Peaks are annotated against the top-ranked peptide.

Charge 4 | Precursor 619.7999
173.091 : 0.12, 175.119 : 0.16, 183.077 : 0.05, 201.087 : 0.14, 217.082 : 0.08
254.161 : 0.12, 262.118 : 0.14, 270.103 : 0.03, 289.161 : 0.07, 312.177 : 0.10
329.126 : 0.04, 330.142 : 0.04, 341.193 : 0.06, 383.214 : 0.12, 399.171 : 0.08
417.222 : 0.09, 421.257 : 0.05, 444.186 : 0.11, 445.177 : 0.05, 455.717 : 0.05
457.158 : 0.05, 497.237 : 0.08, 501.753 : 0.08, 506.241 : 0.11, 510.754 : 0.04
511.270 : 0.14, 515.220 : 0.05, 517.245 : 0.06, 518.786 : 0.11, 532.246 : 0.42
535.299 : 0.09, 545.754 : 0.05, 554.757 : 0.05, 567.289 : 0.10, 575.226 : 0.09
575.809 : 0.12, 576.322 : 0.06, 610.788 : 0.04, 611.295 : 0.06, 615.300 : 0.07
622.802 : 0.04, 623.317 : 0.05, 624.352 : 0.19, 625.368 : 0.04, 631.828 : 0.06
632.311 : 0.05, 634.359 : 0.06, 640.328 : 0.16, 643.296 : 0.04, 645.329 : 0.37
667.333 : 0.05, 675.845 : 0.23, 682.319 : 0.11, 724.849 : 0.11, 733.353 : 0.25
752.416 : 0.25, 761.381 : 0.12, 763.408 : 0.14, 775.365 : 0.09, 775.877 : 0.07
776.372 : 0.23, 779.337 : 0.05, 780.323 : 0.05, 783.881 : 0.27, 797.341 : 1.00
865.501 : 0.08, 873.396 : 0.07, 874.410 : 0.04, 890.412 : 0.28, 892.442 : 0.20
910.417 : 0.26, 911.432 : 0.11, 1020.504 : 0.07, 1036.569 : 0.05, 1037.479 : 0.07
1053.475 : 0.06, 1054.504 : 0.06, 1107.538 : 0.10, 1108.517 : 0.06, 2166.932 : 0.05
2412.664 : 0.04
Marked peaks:
173.091,int AE-CO
175.119,y1
183.077,int AE-H2O
201.087,int AE
217.082,int TD
254.161,b2
312.177,y2
341.193,b3
383.214,y3
399.171,b7++
455.717,b8++
457.158,int PEDD
497.237,b9-H2O++
506.241,b9++
511.270,y4
518.786,y9++
567.289,b5
575.809,y10++
615.300,p-H2O++++
624.352,y5
640.328,y11++
667.333,y12-NH3++
675.845,y12++
682.319,b6
724.849,y13-NH3++
733.353,y13++
752.416,y6
775.365,y14-NH3++
779.337,b7-H2O
780.323,b7-NH3
783.881,y14++
797.341,b7
865.501,y7
910.417,b8
1036.569,y9
Leading candidate: RPSPEDDLTDAENGNIQLQAHR - very high, 99%
Formula: C101H162N34O39 | Theoretical neutral mass: 2475.1738 Da | Explained intensity: 55% | Bonds covered: 18 of 21 | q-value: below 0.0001 | Observed mass: 2475.170 Da | Residues the ladder does not order: R1-P2, P4-E5, G14-N15

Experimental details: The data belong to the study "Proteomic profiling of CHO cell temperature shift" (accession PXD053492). The origin of the sample is Cricetulus griseus. Proteins were subjected to digestion with trypsin. Run on Orbitrap Eclipse, fragmented with HCD.